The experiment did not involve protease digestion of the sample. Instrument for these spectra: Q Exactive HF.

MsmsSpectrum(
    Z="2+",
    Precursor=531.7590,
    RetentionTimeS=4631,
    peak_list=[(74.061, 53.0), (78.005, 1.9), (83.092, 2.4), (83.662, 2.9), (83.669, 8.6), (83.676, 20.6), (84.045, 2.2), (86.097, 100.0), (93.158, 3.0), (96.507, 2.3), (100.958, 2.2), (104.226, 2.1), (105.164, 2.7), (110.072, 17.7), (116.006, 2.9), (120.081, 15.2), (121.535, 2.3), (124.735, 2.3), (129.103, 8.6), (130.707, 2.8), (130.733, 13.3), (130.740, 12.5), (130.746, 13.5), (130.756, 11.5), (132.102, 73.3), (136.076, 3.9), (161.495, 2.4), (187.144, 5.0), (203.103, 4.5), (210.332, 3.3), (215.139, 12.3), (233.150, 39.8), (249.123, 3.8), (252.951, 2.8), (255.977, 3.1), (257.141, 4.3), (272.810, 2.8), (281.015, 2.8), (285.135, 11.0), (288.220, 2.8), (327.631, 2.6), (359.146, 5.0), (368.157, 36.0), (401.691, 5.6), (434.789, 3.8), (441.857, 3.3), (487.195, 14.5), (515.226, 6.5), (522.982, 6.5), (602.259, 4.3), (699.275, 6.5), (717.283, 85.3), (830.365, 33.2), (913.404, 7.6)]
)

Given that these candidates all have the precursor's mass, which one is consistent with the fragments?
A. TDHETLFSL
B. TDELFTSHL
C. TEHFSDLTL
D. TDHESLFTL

C: TEHFSDLTL.

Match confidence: confident, 99%
Marked peaks: 86.097 L/I immonium, 717.283 b6, 132.102 y1, 74.061 a1, 233.150 y2, 368.157 b3, 830.365 b7, 110.072 H immonium, 120.081 F immonium, 487.195 int. HFSD, 215.139 y2-H2O, 285.135 int. HF, 913.404 b8-H2O, 699.275 b6-H2O, 515.226 b4, 359.146 b6++, 203.103 a2, 602.259 b5, 257.141 int. HF-CO, 84.045 E-H2O immonium